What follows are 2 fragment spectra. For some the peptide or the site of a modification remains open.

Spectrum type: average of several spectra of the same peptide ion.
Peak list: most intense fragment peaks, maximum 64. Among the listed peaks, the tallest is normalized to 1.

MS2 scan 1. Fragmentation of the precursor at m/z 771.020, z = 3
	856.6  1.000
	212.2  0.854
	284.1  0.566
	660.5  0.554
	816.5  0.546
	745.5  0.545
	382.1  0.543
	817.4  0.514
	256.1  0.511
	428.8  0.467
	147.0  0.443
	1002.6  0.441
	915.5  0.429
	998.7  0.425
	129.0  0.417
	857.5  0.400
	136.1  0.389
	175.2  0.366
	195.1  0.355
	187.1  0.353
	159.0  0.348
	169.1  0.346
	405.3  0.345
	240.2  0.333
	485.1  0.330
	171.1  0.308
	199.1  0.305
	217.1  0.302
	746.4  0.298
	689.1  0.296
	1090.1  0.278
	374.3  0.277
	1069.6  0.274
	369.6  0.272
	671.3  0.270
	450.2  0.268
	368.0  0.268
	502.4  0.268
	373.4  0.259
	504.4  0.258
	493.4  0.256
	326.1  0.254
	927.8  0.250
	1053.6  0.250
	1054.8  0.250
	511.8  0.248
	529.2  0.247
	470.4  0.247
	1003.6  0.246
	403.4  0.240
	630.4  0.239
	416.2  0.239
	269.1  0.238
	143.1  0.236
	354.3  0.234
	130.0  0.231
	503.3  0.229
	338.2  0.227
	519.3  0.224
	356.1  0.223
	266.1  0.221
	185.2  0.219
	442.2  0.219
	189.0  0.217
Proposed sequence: S[+79.9663]TLFPNFGSMFSVADQQQVK (prob. 0.35) / ST[+79.9663]LFPNFGSMFSVADQQQVK (prob. 0.30) / STLFPNFGS[+79.9663]MFSVADQQQVK (prob. 0.25)
Matched peaks (first sequence):
y1+	147.0
b2-H3PO4+	171.1
b2+	269.1
b3-H3PO4+	284.1
a3+	354.3
y6++	373.4
y3+	374.3
b3+	382.1
y4+	502.4
b4+	529.2
y5+	630.4
y6+	745.5
y6+ isotope	746.4
y7+	816.5
b16-H3PO4++	856.6
y8+	915.5
y9+	1002.6
y9+ isotope	1003.6

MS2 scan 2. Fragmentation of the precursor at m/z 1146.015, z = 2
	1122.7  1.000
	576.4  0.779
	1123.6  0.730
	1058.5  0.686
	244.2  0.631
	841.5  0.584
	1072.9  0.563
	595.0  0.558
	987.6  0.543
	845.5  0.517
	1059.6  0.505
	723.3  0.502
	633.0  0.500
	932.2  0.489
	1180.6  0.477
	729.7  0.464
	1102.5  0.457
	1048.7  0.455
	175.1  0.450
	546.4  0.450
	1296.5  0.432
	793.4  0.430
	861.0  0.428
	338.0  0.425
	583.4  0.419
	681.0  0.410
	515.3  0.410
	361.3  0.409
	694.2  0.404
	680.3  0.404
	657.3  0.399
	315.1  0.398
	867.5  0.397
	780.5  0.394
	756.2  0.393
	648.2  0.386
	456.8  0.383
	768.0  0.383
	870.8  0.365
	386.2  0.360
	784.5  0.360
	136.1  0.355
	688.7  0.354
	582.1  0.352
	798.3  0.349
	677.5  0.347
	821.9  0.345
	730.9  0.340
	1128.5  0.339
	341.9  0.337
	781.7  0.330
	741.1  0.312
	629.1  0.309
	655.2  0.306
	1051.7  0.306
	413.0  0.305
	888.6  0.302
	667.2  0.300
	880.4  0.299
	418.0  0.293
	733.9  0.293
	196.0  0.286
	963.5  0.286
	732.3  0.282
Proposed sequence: S[+79.9663]SSAIGGSDDLVAALSGM[+15.9949]NLSSR (prob. 0.40) / SS[+79.9663]SAIGGSDDLVAALSGM[+15.9949]NLSSR (prob. 0.30) / SSS[+79.9663]AIGGSDDLVAALSGM[+15.9949]NLSSR (prob. 0.25)
Matched peaks (first sequence):
y1+	175.1
b3-H3PO4+	244.2
b4-H3PO4+	315.1
b4+	413.0
y5+	576.4
b6+	583.4
y6+	723.3
y7+	780.5
y8+	867.5
y9-NH3+	963.5
y10+	1051.7
y11+	1122.7
y11+ isotope	1123.6

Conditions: In terms of species, the sample is from Zea mays. These are HCD spectra. Low-resolution MS/MS; allow 0.5 m/z on fragment masses.